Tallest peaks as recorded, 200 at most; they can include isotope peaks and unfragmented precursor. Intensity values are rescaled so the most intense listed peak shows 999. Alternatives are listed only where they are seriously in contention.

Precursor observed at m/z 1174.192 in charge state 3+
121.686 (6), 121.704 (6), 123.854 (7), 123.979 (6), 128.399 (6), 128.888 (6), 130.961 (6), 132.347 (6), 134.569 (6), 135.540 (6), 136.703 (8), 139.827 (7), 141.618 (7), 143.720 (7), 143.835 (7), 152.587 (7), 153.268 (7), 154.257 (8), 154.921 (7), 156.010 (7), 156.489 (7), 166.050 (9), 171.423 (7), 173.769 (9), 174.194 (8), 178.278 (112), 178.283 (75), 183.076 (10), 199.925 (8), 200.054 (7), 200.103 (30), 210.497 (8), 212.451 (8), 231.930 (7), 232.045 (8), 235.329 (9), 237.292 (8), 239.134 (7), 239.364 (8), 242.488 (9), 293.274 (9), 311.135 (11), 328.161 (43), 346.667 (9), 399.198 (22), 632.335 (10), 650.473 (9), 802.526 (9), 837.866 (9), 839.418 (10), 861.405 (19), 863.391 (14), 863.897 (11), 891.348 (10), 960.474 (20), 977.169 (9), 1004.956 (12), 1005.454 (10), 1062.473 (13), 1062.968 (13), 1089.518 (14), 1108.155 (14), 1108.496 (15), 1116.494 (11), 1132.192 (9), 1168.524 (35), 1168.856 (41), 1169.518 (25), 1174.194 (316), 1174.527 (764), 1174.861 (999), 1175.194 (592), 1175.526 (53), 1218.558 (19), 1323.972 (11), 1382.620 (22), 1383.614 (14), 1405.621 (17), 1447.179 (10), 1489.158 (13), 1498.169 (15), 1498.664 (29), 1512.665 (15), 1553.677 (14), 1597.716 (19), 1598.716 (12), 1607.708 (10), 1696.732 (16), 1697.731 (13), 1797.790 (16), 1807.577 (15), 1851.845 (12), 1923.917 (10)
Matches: {"AQQAQGGANAEGKADDNVVDAEYEEVNDDQNKK": "90%"}
PTMs: none
Chemical formula: C142H222N44O61
Explained intensity: 78%
Bond coverage: 12 of 32
From protein: Chaperone protein DnaK (dnaK, P17820)
Position in protein: 579-611
Measured neutral mass: 3519.554 Da
Order not shown by the fragments: A1-Q2, Q5-D15, N17-V18, D20-Y23, N27-D28, D29-K33
Assignments: 632.335 (y(5)) | 861.405 (y(7)) | 960.474 (y(8)) | 1089.518 (y(9)) | 1218.558 (y(10)) | 1696.732 (y(14)) | 1004.956 (y(17) 2+) | 1062.473 (y(18) 2+) | 200.103 (b(2)) | 328.161 (b(3)) | 399.198 (b(4)) | 1512.665 (b(16)) | 863.391 (b(18) 2+) | 1489.158 (y(28)-NH3 2+) | 183.076 (b(2)-NH3) | 311.135 (b(3)-NH3) | 1168.524 (p-NH3 3+) | 1174.194 (p 3+) | 863.897 (b(18) 2+ isotope) | 1005.454 (y(17) 2+ isotope) | 1062.968 (y(18) 2+ isotope) | 1168.856 (p-NH3 3+ isotope) | 1174.527 (p 3+ isotope) | 1174.861 (p 3+ 2nd isotope) | 1175.194 (p 3+ 3rd isotope) | 1697.731 (y(14) isotope)

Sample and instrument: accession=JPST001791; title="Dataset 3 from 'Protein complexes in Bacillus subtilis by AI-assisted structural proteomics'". The sample was obtained from Bacillus subtilis subsp. subtilis str. 168. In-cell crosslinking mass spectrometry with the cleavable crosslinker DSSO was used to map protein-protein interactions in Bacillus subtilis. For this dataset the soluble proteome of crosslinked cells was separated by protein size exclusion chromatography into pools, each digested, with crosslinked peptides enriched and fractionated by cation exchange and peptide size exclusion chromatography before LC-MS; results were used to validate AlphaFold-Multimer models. Experimental condition: strain: 168; material: cells, soluble proteome; treatment: in-cell crosslinking with DSSO; extract: crosslinked peptides enriched by cation exchange and size exclusion chromatography. Protease for the digest: trypsin. Run on Orbitrap Fusion Lumos.